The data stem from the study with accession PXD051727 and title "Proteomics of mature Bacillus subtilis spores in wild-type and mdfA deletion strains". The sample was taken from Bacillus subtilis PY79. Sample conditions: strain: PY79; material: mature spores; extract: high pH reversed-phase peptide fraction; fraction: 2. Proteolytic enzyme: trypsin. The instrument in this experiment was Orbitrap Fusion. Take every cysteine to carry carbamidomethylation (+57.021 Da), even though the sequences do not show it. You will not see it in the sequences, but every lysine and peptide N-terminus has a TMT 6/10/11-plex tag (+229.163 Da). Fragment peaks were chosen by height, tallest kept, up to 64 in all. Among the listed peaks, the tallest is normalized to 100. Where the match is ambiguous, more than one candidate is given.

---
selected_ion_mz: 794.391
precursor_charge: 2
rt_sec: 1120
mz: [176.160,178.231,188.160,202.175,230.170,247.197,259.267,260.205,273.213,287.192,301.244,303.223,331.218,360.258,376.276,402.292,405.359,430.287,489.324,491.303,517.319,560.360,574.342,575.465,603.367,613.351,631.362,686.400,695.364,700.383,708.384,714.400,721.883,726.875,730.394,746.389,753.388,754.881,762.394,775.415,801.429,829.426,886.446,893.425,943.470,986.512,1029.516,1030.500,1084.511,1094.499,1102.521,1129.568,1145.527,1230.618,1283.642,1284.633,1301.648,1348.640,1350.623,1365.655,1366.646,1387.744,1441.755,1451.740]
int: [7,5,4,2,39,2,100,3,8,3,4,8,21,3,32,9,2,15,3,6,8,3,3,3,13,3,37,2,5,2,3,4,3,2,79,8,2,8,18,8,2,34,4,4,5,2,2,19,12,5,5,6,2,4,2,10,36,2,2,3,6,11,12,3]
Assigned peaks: 376.276: y1, 491.303: y2, 695.364: y4, 331.218: b1, 430.287: b2, 517.319: b3, 631.362: b4, 893.425: b6, 574.342: y3-CH4SO, 746.389: y5-CH4SO, 1094.499: y8-CH4SO, 613.351: b4-H2O, 714.400: b5-CH4SO, 829.426: b6-CH4SO, 886.446: b7-CH4SO, 303.223: a1, 402.292: a2, 489.324: a3, 603.367: a4, 762.394: prec-CH4SO^2+, 230.170: intact tag
Potential peptides:
1) TVSNM(+15.99)DGM(+15.99)DK, 99%
Modifications: oxidation on M5 and oxidation on M8 | Chemical formula: C58[13C]8H112N14[15N]2O24S2 | Calculated monoisotopic mass: 1586.7686 Da | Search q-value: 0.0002 | From protein: Phosphopentomutase (drm, P46353) | Protein positions: 258-267 | Species: Bacillus subtilis